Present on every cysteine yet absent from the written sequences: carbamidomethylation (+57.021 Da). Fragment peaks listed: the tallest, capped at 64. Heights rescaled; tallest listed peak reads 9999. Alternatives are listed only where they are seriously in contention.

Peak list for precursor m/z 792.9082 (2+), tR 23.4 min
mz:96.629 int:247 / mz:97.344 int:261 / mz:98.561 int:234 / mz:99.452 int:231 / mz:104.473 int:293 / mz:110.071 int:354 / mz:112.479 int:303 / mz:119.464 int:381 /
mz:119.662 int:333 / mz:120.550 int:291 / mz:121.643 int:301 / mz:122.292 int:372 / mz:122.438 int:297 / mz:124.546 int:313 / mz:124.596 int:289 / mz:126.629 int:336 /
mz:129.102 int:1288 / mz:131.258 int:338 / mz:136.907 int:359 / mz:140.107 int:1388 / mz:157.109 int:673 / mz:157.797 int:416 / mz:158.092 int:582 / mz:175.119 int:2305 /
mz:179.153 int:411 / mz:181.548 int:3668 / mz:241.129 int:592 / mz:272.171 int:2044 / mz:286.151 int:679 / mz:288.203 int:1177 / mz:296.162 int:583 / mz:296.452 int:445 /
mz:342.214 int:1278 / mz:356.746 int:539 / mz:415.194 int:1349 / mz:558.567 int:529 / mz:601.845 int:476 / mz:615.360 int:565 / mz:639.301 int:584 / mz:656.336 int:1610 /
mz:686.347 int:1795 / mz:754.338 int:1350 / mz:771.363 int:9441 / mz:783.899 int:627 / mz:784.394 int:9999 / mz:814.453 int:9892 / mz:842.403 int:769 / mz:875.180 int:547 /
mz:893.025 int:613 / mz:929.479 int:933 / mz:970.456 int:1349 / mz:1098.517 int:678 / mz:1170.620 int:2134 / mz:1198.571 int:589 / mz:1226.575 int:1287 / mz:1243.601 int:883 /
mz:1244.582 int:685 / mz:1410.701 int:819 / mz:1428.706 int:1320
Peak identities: 157.109 -> y1-H2O+ | 158.092 -> y1-NH3+ | 175.119 -> y1+ | 286.151 -> b2+ | 342.214 -> y2-NH3+ | 415.194 -> b3+ | 615.360 -> y4+ | 656.336 -> b6+ | 754.338 -> b7-NH3+ | 771.363 -> b7+ | 783.899 -> p-H2O++ | 784.394 -> p-NH3++ | 814.453 -> y6+ | 842.403 -> b8+ | 929.479 -> y7+ | 970.456 -> b9+ | 1098.517 -> b10+ | 1170.620 -> y10+ | 1226.575 -> b11+ | 1410.701 -> b12+ | 1428.706 -> y12+
Likeliest peptide: REEAAVDAQQQK[Propionyl]R
Reliability: 0.90
Elemental formula: C64H109N23O24 | Theoretical neutral mass: 1583.8016 Da | Precursor mass error: +0.2 ppm | Backbone bonds with an ion: 10 of 12 | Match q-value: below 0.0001 | From protein: Plectin (PLEC, Q15149) | Protein positions: 1541-1553

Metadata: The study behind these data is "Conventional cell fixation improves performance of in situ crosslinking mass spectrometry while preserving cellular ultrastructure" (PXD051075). Species listed for the study: Escherichia coli and Homo sapiens. Recorded for this sample: strain: A549; material: cells; treatment: no fixation; dose: 1 mM labeling reagent; time: 30 min labeling; medium: Ham's F-12K with 10% FBS. The sample was digested using trypsin. Precursors were fragmented using HCD; instrument: Orbitrap Eclipse.